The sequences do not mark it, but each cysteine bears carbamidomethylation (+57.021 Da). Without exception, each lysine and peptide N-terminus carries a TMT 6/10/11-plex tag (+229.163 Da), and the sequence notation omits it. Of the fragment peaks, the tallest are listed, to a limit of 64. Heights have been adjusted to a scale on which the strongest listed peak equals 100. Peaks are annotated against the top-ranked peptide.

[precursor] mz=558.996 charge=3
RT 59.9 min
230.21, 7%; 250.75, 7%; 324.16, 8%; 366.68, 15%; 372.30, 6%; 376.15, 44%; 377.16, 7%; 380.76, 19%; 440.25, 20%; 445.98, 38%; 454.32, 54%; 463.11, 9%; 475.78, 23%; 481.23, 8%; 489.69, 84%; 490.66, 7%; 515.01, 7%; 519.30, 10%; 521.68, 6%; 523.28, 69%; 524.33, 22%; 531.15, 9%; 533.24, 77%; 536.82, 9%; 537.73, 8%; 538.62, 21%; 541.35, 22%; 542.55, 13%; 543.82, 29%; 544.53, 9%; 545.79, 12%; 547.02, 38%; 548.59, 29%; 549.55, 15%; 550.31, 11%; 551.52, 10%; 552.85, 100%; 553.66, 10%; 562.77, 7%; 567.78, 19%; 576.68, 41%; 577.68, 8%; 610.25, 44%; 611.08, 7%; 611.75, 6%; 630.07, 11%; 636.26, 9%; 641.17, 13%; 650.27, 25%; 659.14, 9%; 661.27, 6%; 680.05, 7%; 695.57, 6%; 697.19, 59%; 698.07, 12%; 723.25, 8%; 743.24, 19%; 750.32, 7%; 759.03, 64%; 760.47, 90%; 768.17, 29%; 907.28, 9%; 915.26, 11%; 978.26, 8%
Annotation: precursor-H2O^3+ at 552.85, b4 at 760.47, b6^2+ at 489.69, b7^2+ at 533.24, y2 at 523.28, y4 at 697.19, b5^2+ at 454.32, y1 at 376.15, y3 at 610.25, b8^2+ at 576.68, y5 at 768.17, b9^2+ at 650.27, y2 isotope at 524.33, b8-H2O^2+ at 567.78, b4^2+ at 380.76, b4-NH3 at 743.24, y4 isotope at 698.07, y6 at 915.26, b5 at 907.28, b3^2+ at 324.16, y5-H2O at 750.32, y3 isotope at 611.08, b2^2+ at 250.75, y7^2+ at 515.01, y1 isotope at 377.16
Hits: {"RNFLFASSFK": "confident"}
Molecular formula: C74[13C]8H125N17[15N]2O18
Theoretical neutral mass: 1673.9659 Da
Backbone bonds with an ion: 8 of 9
Observed mass: 1673.966 Da

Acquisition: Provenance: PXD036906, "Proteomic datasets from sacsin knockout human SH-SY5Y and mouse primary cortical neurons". Source species: Mus musculus. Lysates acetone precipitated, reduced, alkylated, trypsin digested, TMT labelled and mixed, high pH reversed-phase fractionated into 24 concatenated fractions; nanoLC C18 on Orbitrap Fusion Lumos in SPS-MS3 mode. Digestion of the proteins employed trypsin. Dissociation method: CID. Fragments were measured at unit resolution, so match them within 0.5 m/z.